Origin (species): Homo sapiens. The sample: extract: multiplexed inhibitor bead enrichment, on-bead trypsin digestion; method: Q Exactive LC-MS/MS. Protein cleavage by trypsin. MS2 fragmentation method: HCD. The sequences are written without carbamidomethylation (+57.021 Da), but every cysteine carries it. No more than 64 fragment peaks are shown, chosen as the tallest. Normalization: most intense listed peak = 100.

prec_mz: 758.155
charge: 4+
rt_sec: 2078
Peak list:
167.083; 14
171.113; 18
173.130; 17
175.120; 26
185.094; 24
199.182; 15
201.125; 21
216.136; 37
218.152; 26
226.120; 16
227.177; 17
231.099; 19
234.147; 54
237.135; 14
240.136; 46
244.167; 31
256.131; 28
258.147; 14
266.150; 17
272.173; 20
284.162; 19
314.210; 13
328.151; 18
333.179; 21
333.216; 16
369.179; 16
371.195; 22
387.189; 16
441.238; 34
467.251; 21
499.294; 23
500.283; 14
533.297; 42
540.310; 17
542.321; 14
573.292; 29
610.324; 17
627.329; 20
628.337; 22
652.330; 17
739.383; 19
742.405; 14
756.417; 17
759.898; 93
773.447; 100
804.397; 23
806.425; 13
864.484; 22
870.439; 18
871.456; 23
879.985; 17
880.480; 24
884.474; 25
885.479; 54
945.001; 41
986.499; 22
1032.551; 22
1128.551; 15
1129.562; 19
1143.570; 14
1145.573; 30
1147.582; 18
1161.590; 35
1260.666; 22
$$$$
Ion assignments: 234.147 [y2], 333.216 [y3], 773.447 [y7], 1032.551 [y9], 1161.590 [y10], 1260.666 [y11], 879.985 [y16²⁺], 387.189 [b3], 885.479 [b8], 1143.570 [b10], 216.136 [y2-H2O], 756.417 [y7-NH3], 884.474 [y8-NH3], 871.456 [y16-NH3²⁺], 369.179 [b3-H2O], 185.094 [b3-H2O²⁺], 652.330 [b6-H2O], 739.383 [b7-H2O], 627.329 [b11-H2O²⁺], 231.099 [a2], 266.150 [internal-PSV-H2O], 284.162 [internal-PSV], 328.151 [internal-PTE], 371.195 [internal-PSVS], 441.238 [internal-PTEL], 499.294 [internal-PSVSK], 540.310 [internal-PTELV], 628.337 [internal-PSVSKE], 880.480 [y16²⁺ 13C]
Best match: EEKPSVSKEEKPSVSKVEMQPTELVSK
ID confidence: 90%
PTMs: none | Calculated mass: 3028.5638 Da | Backbone bonds with an ion: 10 of 26 | Residues the ladder does not order: E1-K3, P4-K8, P12-K16, M19-Q20, P21-L24, S26-K27